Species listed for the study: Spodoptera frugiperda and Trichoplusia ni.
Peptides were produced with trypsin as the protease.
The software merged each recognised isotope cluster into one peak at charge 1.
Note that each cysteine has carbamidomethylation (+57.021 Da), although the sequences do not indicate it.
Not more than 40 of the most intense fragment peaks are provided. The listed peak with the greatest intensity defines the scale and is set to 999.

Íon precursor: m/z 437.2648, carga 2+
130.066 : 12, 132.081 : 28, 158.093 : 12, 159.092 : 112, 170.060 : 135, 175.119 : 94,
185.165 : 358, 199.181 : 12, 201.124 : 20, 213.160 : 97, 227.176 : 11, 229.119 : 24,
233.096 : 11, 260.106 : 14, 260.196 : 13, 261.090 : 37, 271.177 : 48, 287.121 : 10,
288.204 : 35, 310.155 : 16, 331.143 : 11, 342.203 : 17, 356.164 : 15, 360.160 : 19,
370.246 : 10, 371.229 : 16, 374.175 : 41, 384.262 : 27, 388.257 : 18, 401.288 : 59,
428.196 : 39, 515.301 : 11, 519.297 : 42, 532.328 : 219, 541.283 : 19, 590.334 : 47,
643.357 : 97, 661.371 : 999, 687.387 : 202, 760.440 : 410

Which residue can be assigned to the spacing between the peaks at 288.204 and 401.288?
The step is 113.084; leucine or isoleucine (L/I) has residue mass 113.084 and matches it.

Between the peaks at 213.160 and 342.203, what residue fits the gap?
The match is glutamate (E): gap 129.043, residue mass 129.043.

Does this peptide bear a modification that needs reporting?
No.

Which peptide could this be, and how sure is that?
{"IVEMLIR": "99%"}

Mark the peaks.
661.371 = y5, 760.440 = y6, 185.165 = a2, 532.328 = y4, 213.160 = b2, 643.357 = y5-H2O, 175.119 = y1, 401.288 = y3, 271.177 = y2-NH3, 374.175 = int EML, 261.090 = int EM, 288.204 = y2, 384.262 = y3-NH3, 229.119 = int VE, 201.124 = int VE-CO, 360.160 = int VEM, 342.203 = b3, 356.164 = int EML-H2O, 199.181 = int LI-CO, 158.093 = y1-NH3, 233.096 = int EM-CO, 515.301 = y4-NH3, 227.176 = int LI

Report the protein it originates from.
Integrin-linked protein kinase (LOC118272713, A0A2H1V9X2, Spodoptera frugiperda), residues 49 to 55; it is shared, with other genes numbering 1.

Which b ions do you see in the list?
b2 and b3.

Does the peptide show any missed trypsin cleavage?
None were missed.

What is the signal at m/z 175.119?
The peak at m/z 175.119 is assigned to y1, which represents the last residue (R), charge 1+.